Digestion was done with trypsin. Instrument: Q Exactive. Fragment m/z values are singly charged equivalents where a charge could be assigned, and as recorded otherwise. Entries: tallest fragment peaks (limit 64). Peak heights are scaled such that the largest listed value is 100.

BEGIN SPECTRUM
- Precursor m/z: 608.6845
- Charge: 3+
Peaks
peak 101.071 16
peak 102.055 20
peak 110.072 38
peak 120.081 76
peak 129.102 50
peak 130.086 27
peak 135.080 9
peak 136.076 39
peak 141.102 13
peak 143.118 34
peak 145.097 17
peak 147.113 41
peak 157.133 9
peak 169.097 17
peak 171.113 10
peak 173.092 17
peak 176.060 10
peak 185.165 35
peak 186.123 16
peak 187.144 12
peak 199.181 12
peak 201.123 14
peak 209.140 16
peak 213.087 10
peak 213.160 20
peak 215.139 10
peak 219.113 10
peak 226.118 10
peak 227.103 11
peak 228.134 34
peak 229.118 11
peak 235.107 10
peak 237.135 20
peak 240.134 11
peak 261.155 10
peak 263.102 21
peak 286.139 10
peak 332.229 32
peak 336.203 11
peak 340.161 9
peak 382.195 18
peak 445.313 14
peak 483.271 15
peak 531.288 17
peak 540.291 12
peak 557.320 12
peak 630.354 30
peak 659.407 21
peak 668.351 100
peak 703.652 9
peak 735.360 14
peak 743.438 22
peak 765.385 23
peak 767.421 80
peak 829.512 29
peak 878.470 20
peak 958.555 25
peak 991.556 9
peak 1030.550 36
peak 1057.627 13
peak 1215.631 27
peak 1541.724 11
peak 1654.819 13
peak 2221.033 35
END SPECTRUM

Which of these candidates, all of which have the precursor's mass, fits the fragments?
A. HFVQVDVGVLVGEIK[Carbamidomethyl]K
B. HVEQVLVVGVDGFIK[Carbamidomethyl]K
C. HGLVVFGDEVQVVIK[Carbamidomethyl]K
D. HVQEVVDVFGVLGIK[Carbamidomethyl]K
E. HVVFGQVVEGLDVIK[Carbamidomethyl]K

Selected: E, HVVFGQVVEGLDVIK[Carbamidomethyl]K. Matched b and y ions per candidate: 3 for A, 4 for B, 3 for C, 4 for D and 13 for E.

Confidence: highly likely, 90%
Matched peaks:
m/z 668.35: b6
m/z 767.42: b7
m/z 120.08: immonium F
m/z 129.10: y1-H2O
m/z 147.11: y1
m/z 110.07: immonium H
m/z 185.17: VI-CO internal
m/z 228.13: QV internal
m/z 143.12: GL-CO internal
m/z 332.23: y2
m/z 829.51: y7
m/z 130.09: y1-NH3
m/z 958.56: y8
m/z 659.41: y5
m/z 102.06: immonium E
m/z 237.14: b2
m/z 213.16: VI internal
m/z 101.07: immonium Q
m/z 209.14: a2
m/z 483.27: b4
m/z 201.12: VE-CO internal
m/z 445.31: y3
m/z 1057.63: y9
m/z 540.29: b5
m/z 336.20: b3
m/z 229.12: VE internal
m/z 286.14: VEG internal
m/z 171.11: GL internal